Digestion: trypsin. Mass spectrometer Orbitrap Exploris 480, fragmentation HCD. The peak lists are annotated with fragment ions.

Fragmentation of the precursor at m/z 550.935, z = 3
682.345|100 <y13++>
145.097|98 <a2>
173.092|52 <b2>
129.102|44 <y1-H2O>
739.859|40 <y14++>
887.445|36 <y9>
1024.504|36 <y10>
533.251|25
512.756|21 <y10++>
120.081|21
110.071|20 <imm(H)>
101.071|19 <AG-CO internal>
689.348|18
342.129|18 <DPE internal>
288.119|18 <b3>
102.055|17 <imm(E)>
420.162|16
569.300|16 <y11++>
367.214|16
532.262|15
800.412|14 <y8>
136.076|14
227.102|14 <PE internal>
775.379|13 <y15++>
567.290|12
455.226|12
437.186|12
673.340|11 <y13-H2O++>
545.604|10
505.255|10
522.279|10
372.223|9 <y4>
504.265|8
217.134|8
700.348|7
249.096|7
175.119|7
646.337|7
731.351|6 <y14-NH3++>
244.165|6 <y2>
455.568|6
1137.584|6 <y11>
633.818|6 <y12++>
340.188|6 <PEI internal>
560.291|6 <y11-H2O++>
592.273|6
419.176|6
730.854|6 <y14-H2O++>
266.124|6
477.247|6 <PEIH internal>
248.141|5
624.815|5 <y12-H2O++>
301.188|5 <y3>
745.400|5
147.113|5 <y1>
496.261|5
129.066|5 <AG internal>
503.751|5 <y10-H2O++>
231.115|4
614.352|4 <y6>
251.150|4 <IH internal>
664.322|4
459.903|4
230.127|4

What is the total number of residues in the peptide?
Residues: 16.

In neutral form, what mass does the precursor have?
In daltons, 1649.783, from (m/z − 1.00728) × 3.

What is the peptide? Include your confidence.
TADPEIHSGELEAGPK
Estimated confidence: 99%
Other possibilities: none

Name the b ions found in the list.
b2 and b3.

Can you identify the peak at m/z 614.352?
m/z 614.352 is labelled y6, which refers to the last 6 residues (LEAGPK), charge 1+.